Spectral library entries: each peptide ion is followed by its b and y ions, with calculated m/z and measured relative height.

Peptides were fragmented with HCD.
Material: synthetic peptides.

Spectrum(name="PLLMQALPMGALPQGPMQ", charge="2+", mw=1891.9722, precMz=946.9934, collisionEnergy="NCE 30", ms2=[
    (147.076, 11, "y(1)"),
    (211.144, 6, "b(2)"),
    (278.117, 5, "y(2)"),
    (324.228, 10, "b(3)"),
    (375.170, 20, "y(3)"),
    (432.191, 39, "y(4)"),
    (455.269, 6, "b(4)"),
    (560.250, 4, "y(5)"),
    (583.327, 11, "b(5)"),
    (654.364, 32, "b(6)"),
    (657.302, 100, "y(6)"),
    (767.448, 27, "b(7)"),
    (770.387, 10, "y(7)"),
    (864.501, 3, "b(8)"),
    (995.542, 2, "b(9)"),
    (1052.563, 3, "b(10)"),
    (1123.600, 9, "b(11)"),
    (1126.538, 16, "y(11)"),
    (1236.684, 8, "b(12)"),
    (1461.796, 1, "b(14)"),
    (1518.817, 1, "b(15)")
])

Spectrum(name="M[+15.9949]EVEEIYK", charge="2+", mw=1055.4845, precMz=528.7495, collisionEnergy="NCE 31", ms2=[
    (147.113, 52, "y(1)"),
    (277.085, 47, "b(2)"),
    (310.176, 82, "y(2)"),
    (376.154, 31, "b(3)"),
    (390.711, 5, "y(6)++"),
    (423.260, 29, "y(3)"),
    (505.196, 6, "b(4)"),
    (552.303, 31, "y(4)"),
    (634.239, 9, "b(5)"),
    (681.345, 98, "y(5)"),
    (747.323, 4, "b(6)"),
    (780.414, 100, "y(6)"),
    (909.456, 27, "y(7)")
])

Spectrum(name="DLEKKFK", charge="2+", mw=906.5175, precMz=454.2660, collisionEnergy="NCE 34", ms2=[
    (147.113, 100, "y(1)"),
    (229.118, 25, "b(2)"),
    (294.181, 22, "y(2)"),
    (340.211, 6, "y(5)++"),
    (358.161, 8, "b(3)"),
    (396.753, 25, "y(6)++"),
    (422.276, 19, "y(3)"),
    (550.371, 22, "y(4)"),
    (614.351, 11, "b(5)"),
    (679.414, 53, "y(5)"),
    (761.419, 11, "b(6)")
])

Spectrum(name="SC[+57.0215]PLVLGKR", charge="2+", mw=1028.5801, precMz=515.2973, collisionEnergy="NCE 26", ms2=[
    (175.119, 3, "y(1)"),
    (248.070, 37, "b(2)"),
    (345.123, 1, "b(3)"),
    (360.235, 6, "y(3)"),
    (391.766, 69, "y(7)++"),
    (458.207, 2, "b(4)"),
    (471.781, 5, "y(8)++"),
    (473.319, 10, "y(4)"),
    (557.275, 2, "b(5)"),
    (572.388, 11, "y(5)"),
    (685.472, 4, "y(6)"),
    (782.525, 100, "y(7)")
])

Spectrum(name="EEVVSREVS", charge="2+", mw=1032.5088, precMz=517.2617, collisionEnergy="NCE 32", ms2=[
    (106.050, 13, "y(1)"),
    (205.118, 3, "y(2)"),
    (259.092, 41, "b(2)"),
    (338.685, 3, "y(6)++"),
    (358.161, 8, "b(3)"),
    (490.262, 10, "y(4)"),
    (577.294, 100, "y(5)"),
    (676.362, 96, "y(6)"),
    (700.362, 2, "b(6)"),
    (775.431, 57, "y(7)"),
    (829.405, 8, "b(7)"),
    (904.473, 3, "y(8)"),
    (928.473, 2, "b(8)")
])

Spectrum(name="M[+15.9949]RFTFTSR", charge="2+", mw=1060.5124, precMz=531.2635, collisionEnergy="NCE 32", ms2=[
    (175.119, 75, "y(1)"),
    (262.151, 16, "y(2)"),
    (304.144, 8, "b(2)"),
    (363.199, 17, "y(3)"),
    (379.695, 3, "y(6)++"),
    (457.746, 17, "y(7)++"),
    (510.267, 39, "y(4)"),
    (552.260, 7, "b(4)"),
    (611.315, 50, "y(5)"),
    (699.328, 16, "b(5)"),
    (758.383, 100, "y(6)"),
    (800.376, 15, "b(6)"),
    (887.408, 14, "b(7)")
])